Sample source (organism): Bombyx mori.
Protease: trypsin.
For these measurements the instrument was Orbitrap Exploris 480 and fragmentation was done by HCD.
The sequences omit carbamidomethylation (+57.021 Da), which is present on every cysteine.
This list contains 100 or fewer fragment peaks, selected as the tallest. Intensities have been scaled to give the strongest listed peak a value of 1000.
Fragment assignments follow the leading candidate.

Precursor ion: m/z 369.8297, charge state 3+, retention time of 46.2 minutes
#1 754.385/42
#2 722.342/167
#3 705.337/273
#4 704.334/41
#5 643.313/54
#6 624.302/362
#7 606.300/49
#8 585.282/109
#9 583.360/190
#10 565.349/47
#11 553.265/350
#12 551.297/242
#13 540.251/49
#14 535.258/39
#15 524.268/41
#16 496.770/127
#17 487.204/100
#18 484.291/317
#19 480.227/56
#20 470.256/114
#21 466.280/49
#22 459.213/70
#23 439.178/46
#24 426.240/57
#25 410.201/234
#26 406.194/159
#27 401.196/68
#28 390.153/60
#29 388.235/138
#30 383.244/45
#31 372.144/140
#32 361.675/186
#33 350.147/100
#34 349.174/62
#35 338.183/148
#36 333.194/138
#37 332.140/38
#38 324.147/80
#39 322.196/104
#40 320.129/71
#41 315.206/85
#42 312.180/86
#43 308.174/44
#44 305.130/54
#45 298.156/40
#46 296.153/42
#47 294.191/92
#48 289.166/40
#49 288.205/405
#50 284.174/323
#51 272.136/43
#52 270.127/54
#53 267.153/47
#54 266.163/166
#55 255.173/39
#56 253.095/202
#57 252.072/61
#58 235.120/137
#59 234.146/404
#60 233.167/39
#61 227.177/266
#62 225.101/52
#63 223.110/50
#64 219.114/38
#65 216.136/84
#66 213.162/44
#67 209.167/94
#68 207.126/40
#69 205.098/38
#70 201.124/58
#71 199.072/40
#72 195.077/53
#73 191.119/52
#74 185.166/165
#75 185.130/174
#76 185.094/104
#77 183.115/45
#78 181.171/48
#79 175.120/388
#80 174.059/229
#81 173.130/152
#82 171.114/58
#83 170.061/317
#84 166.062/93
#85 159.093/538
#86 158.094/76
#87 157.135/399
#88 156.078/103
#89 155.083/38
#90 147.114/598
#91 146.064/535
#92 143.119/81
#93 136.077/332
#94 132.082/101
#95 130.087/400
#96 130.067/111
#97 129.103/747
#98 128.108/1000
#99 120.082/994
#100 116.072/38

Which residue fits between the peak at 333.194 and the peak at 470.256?
The match is histidine (H): gap 137.062, residue mass 137.059.

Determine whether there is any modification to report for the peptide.
Yes. Modification list: acetylation on the N-terminus.

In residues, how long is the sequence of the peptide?
8 amino acid residues.

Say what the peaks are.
[(129.103, "y_1-H2O"), (130.087, "y_1-NH3"), (146.064, "a_1"), (147.114, "y_1"), (159.093, "imm(W)"), (174.059, "b_1"), (333.194, "y_2"), (350.147, "DPH internal"), (361.675, "y_5++"), (390.153, "HDH internal"), (401.196, "y_6-H2O++"), (410.201, "y_6++"), (439.178, "DHW internal"), (470.256, "y_3"), (585.282, "y_4"), (704.334, "y_5-H2O"), (722.342, "y_5")]

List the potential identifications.
1. (+42.01)-MDPHDHWK, 99%

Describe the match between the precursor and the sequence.
The calculated m/z equals 369.8274; accordingly, the error equals +6.2 ppm.

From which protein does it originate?
Uncharacterized protein (101746622, A0A8R2AKZ3), residues 1 to 8.